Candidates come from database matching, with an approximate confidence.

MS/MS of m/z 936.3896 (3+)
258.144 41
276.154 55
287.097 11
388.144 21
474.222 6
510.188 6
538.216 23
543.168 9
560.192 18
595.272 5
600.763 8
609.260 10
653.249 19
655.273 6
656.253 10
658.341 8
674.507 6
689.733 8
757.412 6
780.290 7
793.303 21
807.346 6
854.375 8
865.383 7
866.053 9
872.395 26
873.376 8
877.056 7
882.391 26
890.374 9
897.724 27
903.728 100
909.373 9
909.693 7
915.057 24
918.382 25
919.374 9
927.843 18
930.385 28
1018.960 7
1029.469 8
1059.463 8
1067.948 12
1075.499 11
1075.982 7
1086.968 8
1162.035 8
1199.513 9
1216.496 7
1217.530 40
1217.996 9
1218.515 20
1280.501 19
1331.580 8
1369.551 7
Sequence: DGNTGDIKEEGTLVDEDKGT(ph)DM(ox)DEK
Confidence: 0.95
Mods: phosphorylation on T20 and oxidation on M22 | Molecular formula: C108H176N29O54PS | Error: +3.3 ppm | Bonds covered: 11 of 24 | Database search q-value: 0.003 | Precursor neutral mass: 2806.147 Da | Stretches of unproven order: D1-N3, G5-D6, K8-E10, G11-T12, L13-V14, D15-D17, K18-T20, M22-D23, E24-K25
Explained peaks: 903.728 prec-H3PO4³⁺ | 276.154 y2 | 258.144 y2-H2O | 1217.530 b12 | 930.385 prec-H2O³⁺ | 538.216 y4 | 388.144 b4 | 793.303 y7-H3PO4 | 1280.501 y11-H3PO4 | 653.249 y5 | 560.192 b6 | 1067.948 y18²⁺ | 1075.499 y19-H3PO4²⁺ | 287.097 b3 | 656.253 b7-NH3 | 609.260 b12²⁺ | 1199.513 b12-H2O | 890.374 y16-H3PO4²⁺ | 543.168 b6-NH3 | 600.763 b12-NH3²⁺ | 1059.463 b10 | 689.733 y11²⁺ | 1018.960 y18-H3PO4²⁺ | 510.188 y8²⁺ | 655.273 b7-H2O

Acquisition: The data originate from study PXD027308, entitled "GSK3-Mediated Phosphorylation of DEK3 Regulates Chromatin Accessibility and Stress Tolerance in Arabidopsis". The sample analysed here came from Arabidopsis thaliana. 10-day-old seedlings formaldehyde cross-linked; nuclei isolated, chromatin sonicated; anti-GFP immunoprecipitation; glycine elution, trypsin digestion; nanoLC (UltiMate 3000, 2 h gradient) on Q Exactive. Recorded for this sample: material: seedling nuclei; time: 10 days old; treatment: GFP immunoprecipitation; extract: anti-GFP pull-down of cross-linked nuclear extract. The digestion used trypsin. MS/MS on Q Exactive, fragmentation by HCD.